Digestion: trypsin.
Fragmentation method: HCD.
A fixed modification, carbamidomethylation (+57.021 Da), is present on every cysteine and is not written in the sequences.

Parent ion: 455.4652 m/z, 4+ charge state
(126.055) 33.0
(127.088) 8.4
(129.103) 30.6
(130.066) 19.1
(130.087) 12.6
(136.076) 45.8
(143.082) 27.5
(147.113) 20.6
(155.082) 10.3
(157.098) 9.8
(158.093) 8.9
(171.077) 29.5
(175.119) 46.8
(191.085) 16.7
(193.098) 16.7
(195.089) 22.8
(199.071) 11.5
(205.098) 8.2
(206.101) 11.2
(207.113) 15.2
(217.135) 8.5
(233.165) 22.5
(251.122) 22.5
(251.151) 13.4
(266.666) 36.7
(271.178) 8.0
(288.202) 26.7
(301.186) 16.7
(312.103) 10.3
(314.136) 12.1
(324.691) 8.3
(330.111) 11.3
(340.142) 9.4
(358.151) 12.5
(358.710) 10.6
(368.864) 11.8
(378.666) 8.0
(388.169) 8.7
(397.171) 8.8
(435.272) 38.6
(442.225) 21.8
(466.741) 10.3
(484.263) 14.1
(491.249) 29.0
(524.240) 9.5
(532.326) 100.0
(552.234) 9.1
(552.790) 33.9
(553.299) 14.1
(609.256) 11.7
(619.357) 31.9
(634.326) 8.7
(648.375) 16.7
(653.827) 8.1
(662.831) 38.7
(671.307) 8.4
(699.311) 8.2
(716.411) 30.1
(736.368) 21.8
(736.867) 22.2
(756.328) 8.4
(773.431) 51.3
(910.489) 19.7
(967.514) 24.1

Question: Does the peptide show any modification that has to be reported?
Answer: No modification to report.

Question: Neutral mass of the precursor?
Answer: The neutral mass is 1817.832 Da, from (m/z − 1.00728) × 4.

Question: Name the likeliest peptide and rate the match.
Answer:
* ESMFGYHGHGPSPFLR (99%)

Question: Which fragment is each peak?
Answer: {"175.119": "y1", "288.202": "y2", "435.272": "y3", "532.326": "y4", "266.666": "y4²⁺", "619.357": "y5", "716.411": "y6", "358.710": "y6²⁺", "773.431": "y7", "910.489": "y8", "967.514": "y9", "484.263": "y9²⁺", "552.790": "y10²⁺", "368.864": "y10³⁺", "634.326": "y11²⁺", "662.831": "y12²⁺", "442.225": "y12³⁺", "736.368": "y13²⁺", "491.249": "y13³⁺", "158.093": "y1-NH3", "271.178": "y2-NH3", "653.827": "y12-H2O²⁺", "199.071": "b2-H2O", "330.111": "b3-H2O", "127.088": "int(GP-CO)", "155.082": "int(GP)", "195.089": "int(HG)", "205.098": "int(FG)", "358.151": "int(GYH)", "136.076": "immonium Y", "736.867": "y13²⁺ isotope"}

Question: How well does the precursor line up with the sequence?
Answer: Referenced to the computed m/z of 455.4650, the error is +0.5 ppm.

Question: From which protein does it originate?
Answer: DNA polymerase delta catalytic subunit (POLD1, P28340), residues 196 to 211.

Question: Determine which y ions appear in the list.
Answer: y1, y2, y3, y4, y5, y6, y7, y8, y9, y10, y11, y12 and y13.